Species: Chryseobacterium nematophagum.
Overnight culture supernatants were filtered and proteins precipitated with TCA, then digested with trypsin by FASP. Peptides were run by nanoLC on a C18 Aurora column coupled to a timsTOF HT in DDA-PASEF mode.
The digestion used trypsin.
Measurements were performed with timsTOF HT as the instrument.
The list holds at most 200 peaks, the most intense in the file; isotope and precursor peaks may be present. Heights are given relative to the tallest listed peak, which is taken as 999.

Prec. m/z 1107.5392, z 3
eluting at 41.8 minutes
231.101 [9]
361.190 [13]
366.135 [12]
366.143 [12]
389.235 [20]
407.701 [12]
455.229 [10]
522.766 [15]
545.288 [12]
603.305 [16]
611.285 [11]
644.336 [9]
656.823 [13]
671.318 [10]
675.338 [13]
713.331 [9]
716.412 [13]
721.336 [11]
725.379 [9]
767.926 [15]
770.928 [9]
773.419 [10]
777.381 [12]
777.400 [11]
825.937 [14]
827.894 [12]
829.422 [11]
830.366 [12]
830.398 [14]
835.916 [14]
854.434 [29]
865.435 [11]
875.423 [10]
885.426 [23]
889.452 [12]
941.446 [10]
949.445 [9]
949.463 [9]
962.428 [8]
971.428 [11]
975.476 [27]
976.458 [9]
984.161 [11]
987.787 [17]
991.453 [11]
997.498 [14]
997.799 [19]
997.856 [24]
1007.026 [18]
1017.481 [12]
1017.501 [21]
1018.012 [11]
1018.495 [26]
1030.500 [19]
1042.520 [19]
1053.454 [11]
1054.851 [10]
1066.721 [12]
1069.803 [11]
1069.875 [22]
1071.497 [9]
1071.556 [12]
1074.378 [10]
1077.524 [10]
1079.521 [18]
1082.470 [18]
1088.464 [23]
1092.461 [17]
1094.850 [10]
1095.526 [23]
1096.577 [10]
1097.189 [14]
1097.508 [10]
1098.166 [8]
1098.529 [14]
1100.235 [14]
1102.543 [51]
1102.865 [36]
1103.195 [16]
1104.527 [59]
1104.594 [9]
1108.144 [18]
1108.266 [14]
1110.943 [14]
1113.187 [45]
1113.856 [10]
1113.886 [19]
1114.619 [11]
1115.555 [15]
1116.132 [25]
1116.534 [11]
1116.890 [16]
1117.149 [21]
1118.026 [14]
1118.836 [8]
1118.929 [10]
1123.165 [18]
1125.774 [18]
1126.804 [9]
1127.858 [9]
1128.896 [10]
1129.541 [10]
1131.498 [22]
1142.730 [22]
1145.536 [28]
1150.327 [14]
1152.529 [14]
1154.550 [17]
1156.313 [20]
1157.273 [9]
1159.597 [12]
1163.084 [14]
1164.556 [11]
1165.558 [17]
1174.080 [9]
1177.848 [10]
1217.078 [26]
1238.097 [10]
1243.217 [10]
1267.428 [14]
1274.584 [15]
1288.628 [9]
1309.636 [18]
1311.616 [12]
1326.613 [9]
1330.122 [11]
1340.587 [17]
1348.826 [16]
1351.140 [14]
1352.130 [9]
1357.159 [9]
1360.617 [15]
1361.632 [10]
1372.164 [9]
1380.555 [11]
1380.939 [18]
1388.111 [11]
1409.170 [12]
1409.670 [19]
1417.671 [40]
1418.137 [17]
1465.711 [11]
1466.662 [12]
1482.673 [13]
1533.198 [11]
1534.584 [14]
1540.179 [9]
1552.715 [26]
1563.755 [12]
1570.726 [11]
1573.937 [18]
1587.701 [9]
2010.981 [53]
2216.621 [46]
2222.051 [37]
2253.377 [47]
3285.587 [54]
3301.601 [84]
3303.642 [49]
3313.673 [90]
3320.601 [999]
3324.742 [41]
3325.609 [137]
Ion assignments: y3 +EIK at 389.235; y7 at 773.419; y9 +SD at 975.476; y16^2 at 854.434; y19^2 +PND at 1017.501; y21 +ST at 2222.051; b7 at 829.422; b9 +NV at 1042.520; b17^2 at 885.426; b18^2 +Q at 949.445; b19 +I at 2010.981; b20^2 +F at 1079.521; b23^2 +STS at 1217.078; b24^2 +D at 1274.584; b28^2 at 1466.662; y11-18 at 1145.536; y21-18^2 at 1102.543; y24-17^2 at 1238.097; b19-17^2 at 997.498; b22-18^2 at 1164.556; b26-18^2 at 1351.140; precursor at 3320.601; y19^2+i at 1018.012
Shortlist:
- KYTVSSYNVGSTPNDGVQIFSTSDGNNVEIK	0.90
Monoisotopic mass: 3319.5844 Da; Explained intensity: 38%; Bonds covered: 13 of 30; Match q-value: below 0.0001; Precursor neutral mass: 3319.596 Da; Residues the ladder does not order: K1-Y7, N8-V9, S11-T12, P13-D15, G16-V17, S21-T22, G25-V28, E29-K31